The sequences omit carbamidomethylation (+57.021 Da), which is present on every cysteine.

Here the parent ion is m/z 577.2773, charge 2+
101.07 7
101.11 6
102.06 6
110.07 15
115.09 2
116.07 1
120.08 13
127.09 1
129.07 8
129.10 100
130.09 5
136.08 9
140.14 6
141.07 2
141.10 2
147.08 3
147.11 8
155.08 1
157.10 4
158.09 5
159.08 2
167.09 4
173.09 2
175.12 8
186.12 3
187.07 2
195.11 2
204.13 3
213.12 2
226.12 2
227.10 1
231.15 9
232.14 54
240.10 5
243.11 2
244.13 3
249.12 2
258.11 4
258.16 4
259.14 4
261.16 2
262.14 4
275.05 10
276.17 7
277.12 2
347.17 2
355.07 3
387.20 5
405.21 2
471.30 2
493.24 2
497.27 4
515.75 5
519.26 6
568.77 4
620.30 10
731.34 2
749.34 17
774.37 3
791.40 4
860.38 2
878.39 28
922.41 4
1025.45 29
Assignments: 101.11 = a1; 102.06 = immonium E; 120.08 = immonium F; 155.08 = int. TA-H2O; 158.09 = y1-NH3; 159.08 = int. AD-CO; 173.09 = int. TA; 175.12 = y1; 187.07 = int. AD; 232.14 = y2; 249.12 = int. FE-CO; 258.16 = b2-H2O; 259.14 = b2-NH3; 276.17 = b2; 277.12 = int. FE; 347.17 = y3; 387.20 = b3-H2O; 405.21 = b3; 519.26 = y5; 568.77 = prec-NH3^2+; 620.30 = y6; 731.34 = y7-H2O; 749.34 = y7; 860.38 = y8-H2O; 878.39 = y8; 1025.45 = y9
Peptide call: KFEETTADGR [99%]
Modifications: none; Molecular formula: C48H76N14O19; Explained intensity: 47%; Cleavages seen: 8 of 9; Protein match: Fatty acid-binding protein 5 (FABP5, Q01469); Position in protein: 72-81; Neutral mass: 1152.540 Da; Termini: one end was not made by the enzyme; Order not shown by the fragments: T6-A7

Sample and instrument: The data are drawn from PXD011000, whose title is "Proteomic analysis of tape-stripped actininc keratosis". The analysed material came from Homo sapiens. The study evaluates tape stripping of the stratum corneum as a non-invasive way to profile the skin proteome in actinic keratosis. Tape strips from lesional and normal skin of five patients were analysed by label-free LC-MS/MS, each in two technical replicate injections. Recorded for this sample: material: skin stratum corneum (tape strip); clinical group: actinic keratosis lesion. Digestion enzyme: trypsin. Tandem mass spectra were obtained on Q Exactive by means of HCD fragmentation.